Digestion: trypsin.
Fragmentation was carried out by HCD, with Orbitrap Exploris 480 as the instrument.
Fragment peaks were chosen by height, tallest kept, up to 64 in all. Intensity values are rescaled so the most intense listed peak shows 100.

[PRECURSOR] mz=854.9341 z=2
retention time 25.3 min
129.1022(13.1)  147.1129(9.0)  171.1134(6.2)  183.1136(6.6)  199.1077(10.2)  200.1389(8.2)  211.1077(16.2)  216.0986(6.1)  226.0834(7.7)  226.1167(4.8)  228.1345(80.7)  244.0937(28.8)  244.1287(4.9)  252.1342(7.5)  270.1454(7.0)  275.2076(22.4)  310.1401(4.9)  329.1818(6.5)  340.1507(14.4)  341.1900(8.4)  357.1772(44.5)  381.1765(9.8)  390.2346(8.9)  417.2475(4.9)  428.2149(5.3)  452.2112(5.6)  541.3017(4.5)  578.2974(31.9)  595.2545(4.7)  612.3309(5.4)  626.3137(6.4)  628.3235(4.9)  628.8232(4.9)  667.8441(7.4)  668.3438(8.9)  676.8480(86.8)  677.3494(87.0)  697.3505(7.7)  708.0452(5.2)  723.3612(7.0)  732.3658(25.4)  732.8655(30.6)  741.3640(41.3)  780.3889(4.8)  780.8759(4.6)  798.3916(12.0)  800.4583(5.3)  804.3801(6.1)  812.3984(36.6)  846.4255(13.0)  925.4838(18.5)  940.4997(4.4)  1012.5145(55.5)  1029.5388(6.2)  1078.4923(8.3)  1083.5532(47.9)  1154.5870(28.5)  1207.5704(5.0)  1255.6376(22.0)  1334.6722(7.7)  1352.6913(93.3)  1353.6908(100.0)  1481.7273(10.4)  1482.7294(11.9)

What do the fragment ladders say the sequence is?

A precursor at m/z 854.9341 with charge 2+ means a neutral mass of 1707.854 Da.

y ladder from the C-terminus, baseline water + proton = 19.018:
y1 147.1129: +128.0951 = K
y2 275.2076: +128.0947 = K
y3 390.2346: +115.0270 = D
y5 578.2974: +188.0628 = a mass that would fit G + M, or S + T
y6 741.3640: +163.0666 = Y
y7 812.3984: +71.0344 = A
y8 925.4838: +113.0854 = L/I
y9 1012.5145: +87.0307 = S
y10 1083.5532: +71.0387 = A
y11 1154.5870: +71.0338 = A
y12 1255.6376: +101.0506 = T
y13 1352.6913: +97.0537 = P
y14 1481.7273: +129.0360 = E
Subtracting the last y ion from MH+: 227.13 = a mass that would fit A + R, or L/I + N, or Q + V

b series, N-terminal residue first, counted from a proton (1.007):
b2 228.1345: +227.1272 = a mass that would fit A + R, or L/I + N, or Q + V
b3 357.1772: +129.0427 = E
b(n) 626.3137: +269.1365 = a stretch that the mass alone does not identify
b(n) 697.3505: +71.0368 = A

Sequence with mass gaps: [227.1272]EPTAASLAY[188.0628]DKK. L is written for L/I.

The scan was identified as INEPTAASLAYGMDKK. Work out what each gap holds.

227.1272 Da is IN, whose residues add up to 227.127.
188.0628 Da is GM, whose residues add up to 188.062.
Peptide mass: 1707.850 Da (calculated).

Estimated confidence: 99%
What each peak is: 129.1022 is y1-H2O, 147.1129 is y1, 171.1134 is internal PT-CO, 199.1077 is internal PT, 200.1389 is a2, 211.1077 is b2-NH3, 216.0986 is internal NE-CO, 226.0834 is internal NE-H2O, 228.1345 is b2, 244.0937 is internal NE, 244.1287 is internal DK, 252.1342 is internal PTA-H2O, 270.1454 is internal PTA, 275.2076 is y2, 329.1818 is a3, 340.1507 is b3-NH3, 357.1772 is b3, 390.2346 is y3, 428.2149 is internal PTAAS, 541.3017 is internal PTAASL, 578.2974 is y5, 626.3137 is b6, 628.3235 is y12^2, 628.8232 is y12^2 M+1, 667.8441 is y13-H2O^2, 668.3438 is y13-H2O^2 M+1, 676.8480 is y13^2, 677.3494 is y13^2 M+1, 697.3505 is b7, 732.3658 is y14-H2O^2, 732.8655 is y14-H2O^2 M+1, 741.3640 is y6, 798.3916 is y15^2, 812.3984 is y7, 846.4255 is p-NH3^2, 925.4838 is y8, 1012.5145 is y9, 1083.5532 is y10, 1154.5870 is y11, 1255.6376 is y12, 1334.6722 is y13-H2O, 1352.6913 is y13, 1353.6908 is y13 M+1, 1481.7273 is y14, 1482.7294 is y14 M+1